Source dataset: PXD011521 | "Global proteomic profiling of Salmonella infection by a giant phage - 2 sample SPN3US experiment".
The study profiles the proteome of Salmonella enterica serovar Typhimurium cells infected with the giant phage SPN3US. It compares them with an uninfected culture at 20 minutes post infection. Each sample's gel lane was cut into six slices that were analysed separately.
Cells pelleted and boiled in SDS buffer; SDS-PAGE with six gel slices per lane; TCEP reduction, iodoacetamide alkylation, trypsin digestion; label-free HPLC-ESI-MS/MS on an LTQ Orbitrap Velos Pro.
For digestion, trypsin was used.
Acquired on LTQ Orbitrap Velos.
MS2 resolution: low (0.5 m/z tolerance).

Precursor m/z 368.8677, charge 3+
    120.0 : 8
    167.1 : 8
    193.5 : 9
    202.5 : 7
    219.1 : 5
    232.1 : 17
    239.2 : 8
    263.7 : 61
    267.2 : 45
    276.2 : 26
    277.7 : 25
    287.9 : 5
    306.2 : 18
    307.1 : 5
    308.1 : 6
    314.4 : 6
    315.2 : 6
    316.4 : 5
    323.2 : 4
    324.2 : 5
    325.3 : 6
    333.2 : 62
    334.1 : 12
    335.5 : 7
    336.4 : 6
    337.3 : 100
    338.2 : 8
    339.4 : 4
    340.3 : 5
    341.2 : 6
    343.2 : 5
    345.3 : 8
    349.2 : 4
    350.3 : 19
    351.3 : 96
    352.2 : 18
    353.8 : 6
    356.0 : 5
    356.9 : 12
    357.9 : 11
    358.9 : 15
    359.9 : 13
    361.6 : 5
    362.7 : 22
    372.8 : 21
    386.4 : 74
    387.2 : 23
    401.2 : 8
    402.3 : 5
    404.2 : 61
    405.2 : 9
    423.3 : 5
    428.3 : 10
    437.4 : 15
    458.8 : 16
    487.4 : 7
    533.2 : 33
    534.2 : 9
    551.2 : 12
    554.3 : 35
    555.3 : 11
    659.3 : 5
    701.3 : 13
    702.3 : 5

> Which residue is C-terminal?
Residue: arginine (R).

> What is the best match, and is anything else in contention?
GIHFVFATGR, very strong, 99%

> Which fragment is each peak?
232.1 y2 | 333.2 y3 | 167.1 y3(2+) | 404.2 y4 | 551.2 y5 | 276.2 y5(2+) | 308.1 b3 | 554.3 b5 | 277.7 b5(2+) | 701.3 b6 | 351.3 b6(2+) | 437.4 b8(2+) | 458.8 y8-18(2+) | 428.3 b8-18(2+) | 120.0 immonium F | 405.2 y4 iso1 | 555.3 b5 iso1 | 702.3 b6 iso1

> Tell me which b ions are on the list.
b3, b5, b6 and b8.

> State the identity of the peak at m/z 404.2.
m/z 404.2 corresponds to y4, i.e. the last 4 residues (ATGR), charge 1+.

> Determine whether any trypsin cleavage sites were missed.
No site was missed.